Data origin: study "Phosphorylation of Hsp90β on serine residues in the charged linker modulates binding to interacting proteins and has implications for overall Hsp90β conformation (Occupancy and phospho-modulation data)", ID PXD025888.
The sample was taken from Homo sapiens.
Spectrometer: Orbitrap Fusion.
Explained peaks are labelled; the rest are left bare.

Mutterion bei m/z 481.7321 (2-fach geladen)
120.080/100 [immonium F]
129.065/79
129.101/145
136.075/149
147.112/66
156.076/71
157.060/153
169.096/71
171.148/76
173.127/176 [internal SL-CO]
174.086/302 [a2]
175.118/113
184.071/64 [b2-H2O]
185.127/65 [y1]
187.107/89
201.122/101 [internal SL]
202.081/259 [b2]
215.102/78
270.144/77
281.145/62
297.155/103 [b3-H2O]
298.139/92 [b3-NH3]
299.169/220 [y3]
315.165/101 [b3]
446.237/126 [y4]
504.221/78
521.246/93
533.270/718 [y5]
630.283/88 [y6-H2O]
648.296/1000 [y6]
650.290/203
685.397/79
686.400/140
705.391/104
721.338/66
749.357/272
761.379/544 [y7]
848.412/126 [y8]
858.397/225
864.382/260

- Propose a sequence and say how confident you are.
  1. NSLDSFGGR(+10) (prob. 0.99)